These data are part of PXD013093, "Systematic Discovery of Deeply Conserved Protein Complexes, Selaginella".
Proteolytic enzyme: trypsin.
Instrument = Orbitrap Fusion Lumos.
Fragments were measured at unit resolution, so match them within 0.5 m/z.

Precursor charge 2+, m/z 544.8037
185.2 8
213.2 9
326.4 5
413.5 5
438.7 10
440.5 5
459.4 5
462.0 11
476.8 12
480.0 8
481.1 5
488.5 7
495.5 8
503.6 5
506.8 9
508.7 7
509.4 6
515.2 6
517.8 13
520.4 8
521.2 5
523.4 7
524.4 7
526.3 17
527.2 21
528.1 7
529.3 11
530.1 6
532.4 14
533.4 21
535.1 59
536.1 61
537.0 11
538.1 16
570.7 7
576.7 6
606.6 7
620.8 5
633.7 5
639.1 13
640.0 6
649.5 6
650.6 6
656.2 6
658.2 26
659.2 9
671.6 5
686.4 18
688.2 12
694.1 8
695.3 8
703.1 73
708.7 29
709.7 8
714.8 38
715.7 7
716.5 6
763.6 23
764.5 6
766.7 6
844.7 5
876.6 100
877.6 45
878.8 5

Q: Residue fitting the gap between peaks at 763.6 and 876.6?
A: The spacing comes out at 113.0. That corresponds to leucine or isoleucine (L/I), residue mass 113.1.

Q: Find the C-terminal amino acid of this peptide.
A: Lysine, written K.

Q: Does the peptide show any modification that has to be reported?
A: No, none to report.

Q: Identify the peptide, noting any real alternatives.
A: VILNEEPFK
ID confidence: 0.90
Lower-ranked matches: none found

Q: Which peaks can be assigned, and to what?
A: 185.2 (a2), 213.2 (b2), 326.4 (b3), 438.7 (y7^2), 440.5 (b4), 520.4 (y4), 536.1 (precursor-H2O^2), 763.6 (y6), 764.5 (y6 13C), 876.6 (y7), 877.6 (y7 13C)

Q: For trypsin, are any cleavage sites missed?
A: Missed cleavages: none.

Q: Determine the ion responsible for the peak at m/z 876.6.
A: The signal at m/z 876.6 corresponds to y7, namely the last 7 residues (LNEEPFK), charge 1+.

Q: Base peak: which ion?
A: The identity of the m/z 876.6 peak is y7: the last 7 residues (LNEEPFK), charge 1+.

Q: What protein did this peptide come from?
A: CBS domain-containing protein (SELMODRAFT_139940, D8QN43), residues 190 to 198.